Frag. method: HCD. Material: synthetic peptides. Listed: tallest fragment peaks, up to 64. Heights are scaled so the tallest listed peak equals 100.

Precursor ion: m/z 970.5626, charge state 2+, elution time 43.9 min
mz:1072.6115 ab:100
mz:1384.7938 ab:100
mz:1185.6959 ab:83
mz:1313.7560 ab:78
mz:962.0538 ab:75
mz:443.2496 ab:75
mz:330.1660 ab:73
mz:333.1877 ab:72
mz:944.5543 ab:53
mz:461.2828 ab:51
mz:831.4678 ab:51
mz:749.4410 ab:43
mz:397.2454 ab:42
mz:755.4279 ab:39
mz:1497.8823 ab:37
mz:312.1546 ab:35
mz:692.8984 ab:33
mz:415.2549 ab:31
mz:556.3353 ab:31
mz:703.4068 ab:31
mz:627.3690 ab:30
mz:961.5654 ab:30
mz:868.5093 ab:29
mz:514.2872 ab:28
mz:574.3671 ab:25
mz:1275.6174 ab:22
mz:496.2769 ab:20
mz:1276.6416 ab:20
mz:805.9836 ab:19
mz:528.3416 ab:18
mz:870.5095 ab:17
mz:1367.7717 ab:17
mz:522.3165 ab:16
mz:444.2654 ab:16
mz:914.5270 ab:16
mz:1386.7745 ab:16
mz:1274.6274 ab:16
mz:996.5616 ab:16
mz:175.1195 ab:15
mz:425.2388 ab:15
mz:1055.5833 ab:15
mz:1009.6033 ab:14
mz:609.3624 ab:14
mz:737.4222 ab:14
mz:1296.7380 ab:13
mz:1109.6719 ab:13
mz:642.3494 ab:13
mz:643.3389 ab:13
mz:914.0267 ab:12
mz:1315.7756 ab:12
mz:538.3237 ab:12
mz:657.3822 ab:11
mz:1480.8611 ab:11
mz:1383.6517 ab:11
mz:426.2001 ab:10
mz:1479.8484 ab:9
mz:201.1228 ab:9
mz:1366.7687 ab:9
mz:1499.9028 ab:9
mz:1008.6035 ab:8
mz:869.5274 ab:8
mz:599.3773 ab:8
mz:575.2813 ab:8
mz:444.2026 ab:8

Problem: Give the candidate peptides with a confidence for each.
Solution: LSEILAQLQLQEIKGTR (prob. 99%)

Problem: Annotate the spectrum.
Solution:
1072.6115,y9
1384.7938,y12
1185.6959,y10
1313.7560,y11
962.0538,prec-NH3²⁺
443.2496,b4
330.1660,b3
333.1877,y3
944.5543,y8
461.2828,y4
831.4678,y7
749.4410,y13²⁺
755.4279,b7
1497.8823,y13
312.1546,b3-H2O
692.8984,y12²⁺
415.2549,a4
556.3353,b5
703.4068,y6
627.3690,b6
961.5654,prec-H2O²⁺
868.5093,b8
574.3671,y5
805.9836,y14²⁺
528.3416,a5
870.5095,y15²⁺
1367.7717,y12-NH3
914.5270,y16²⁺ 13C
996.5616,b9
175.1195,y1
425.2388,b4-H2O
1055.5833,y9-NH3
609.3624,b6-H2O
737.4222,b7-H2O
1296.7380,y11-NH3
914.0267,y16²⁺
538.3237,b5-H2O
657.3822,y11²⁺
1480.8611,y13-NH3
1479.8484,b13
201.1228,b2
1366.7687,b12
599.3773,a6

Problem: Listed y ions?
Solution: y1, y3, y4, y5, y6, y7, y8, y9, y10, y11, y12, y13, y14, y15 and y16.

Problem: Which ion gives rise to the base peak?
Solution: Peak at m/z 1072.6115, assigned y9: the last 9 residues (QLQEIKGTR), charge 1+.